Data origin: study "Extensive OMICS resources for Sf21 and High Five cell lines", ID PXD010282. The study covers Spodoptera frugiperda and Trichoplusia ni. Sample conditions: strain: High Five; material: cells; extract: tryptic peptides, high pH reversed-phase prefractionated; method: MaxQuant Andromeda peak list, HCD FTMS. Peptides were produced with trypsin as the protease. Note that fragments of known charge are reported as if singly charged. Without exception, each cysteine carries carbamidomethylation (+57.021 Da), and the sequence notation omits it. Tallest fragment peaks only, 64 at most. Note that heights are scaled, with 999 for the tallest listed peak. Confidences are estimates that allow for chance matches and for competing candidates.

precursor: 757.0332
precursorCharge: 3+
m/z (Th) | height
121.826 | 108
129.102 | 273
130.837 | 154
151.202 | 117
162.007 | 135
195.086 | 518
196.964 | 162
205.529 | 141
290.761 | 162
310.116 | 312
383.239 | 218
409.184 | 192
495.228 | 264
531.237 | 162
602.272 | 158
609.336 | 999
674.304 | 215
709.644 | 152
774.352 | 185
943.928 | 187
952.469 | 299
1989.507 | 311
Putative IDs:
  GHDVHQLSDAEKDDIPEHVK [probable]
Mods: none
Precursor mass error: +0.3 ppm
Explained intensity: 68%
Species: Trichoplusia ni
Peak identities: {"383.239": "y3", "609.336": "y5", "952.469": "y8", "195.086": "b2", "310.116": "b3", "409.184": "b4", "674.304": "b6", "495.228": "b9++", "774.352": "b14++", "943.928": "b17++", "129.102": "y1-H2O"}